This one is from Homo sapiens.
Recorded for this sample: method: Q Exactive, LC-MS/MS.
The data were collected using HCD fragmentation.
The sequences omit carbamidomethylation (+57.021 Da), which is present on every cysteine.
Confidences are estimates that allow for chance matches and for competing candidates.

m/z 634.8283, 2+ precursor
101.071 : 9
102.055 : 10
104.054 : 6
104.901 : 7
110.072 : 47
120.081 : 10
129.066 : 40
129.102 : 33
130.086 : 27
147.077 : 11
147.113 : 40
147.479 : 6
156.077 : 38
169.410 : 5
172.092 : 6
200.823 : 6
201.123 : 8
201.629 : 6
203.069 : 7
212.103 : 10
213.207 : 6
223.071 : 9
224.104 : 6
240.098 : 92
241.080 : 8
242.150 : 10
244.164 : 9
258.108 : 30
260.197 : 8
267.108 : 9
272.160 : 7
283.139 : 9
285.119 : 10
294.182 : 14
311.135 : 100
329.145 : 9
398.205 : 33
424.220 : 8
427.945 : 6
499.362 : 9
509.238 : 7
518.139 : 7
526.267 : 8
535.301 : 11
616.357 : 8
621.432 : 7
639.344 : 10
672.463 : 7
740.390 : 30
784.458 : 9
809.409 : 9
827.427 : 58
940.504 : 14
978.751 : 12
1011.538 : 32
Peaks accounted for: 156.077 [y1 +H], 285.119 [y2 +E], 398.205 [y3 +L], 526.267 [y4 +Q], 639.344 [y5 +L], 740.390 [y6 +T], 827.427 [y7 +S], 940.504 [y8 +L], 1011.538 [y9 +A], 258.108 [b2 +EQ], 329.145 [b3 +A], 267.108 [y2-H2O], 509.238 [y4-NH3], 809.409 [y7-H2O], 240.098 [b2-H2O], 241.080 [b2-NH3], 311.135 [b3-H2O], 424.220 [b4-H2O], 102.055 [a1], 201.123 [internal LS], 242.150 [internal LQ], 272.160 [internal ALS], 101.071 [imm. Q], 110.072 [imm. H]
Shortlist: {"EQALSTLQLEH": "99%"}
Modifications: none; Chemical formula: C54H89N15O20; Theoretical neutral mass: 1267.6408 Da; Error: +1.0 ppm; Matched intensity: 62%; Bonds covered: 9 of 10; Source protein: Nuclear mitotic apparatus protein 1 (NUMA1, Q14980); Species: Homo sapiens; Residues the ladder does not order: E1-Q2